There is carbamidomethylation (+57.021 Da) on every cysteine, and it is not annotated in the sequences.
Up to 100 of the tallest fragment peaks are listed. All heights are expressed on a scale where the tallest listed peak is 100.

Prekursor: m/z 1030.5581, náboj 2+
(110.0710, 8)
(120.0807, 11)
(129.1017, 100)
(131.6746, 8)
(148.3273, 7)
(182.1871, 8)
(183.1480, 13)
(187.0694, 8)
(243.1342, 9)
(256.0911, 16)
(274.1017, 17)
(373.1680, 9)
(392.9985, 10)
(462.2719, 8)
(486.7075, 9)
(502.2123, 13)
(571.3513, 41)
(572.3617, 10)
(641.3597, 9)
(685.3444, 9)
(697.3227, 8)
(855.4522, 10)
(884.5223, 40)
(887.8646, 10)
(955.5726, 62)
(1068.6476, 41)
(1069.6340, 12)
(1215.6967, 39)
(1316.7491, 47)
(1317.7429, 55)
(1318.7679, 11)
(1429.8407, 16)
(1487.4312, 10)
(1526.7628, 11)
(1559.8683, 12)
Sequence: DSAVEELTFIAGQKPVVTR, 99%
PTMs: none; Chemical formula: C91H150N24O30; Precursor error: +3.2 ppm; Backbone bonds with an ion: 10 of 18; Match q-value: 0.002; Observed mass: 2059.102 Da; Peptide ends: one end was not made by the enzyme
Fragment matches:
120.0807	immonium F
243.1342	internal EL
256.0911	b3-H2O
274.1017	b3
373.1680	b4
502.2123	b5
571.3513	y5
884.5223	y8
955.5726	y9
1068.6476	y10
1215.6967	y11
1316.7491	y12
1317.7429	y12 M+1
1429.8407	y13

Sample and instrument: The sample originates from Bacillus subtilis subsp. subtilis str. 168. Sample conditions: strain: 168 trp+; material: cells (intracellular proteins); extract: Lys-C digest; method: Q Exactive, HCD. The technique used to fragment the peptides was HCD.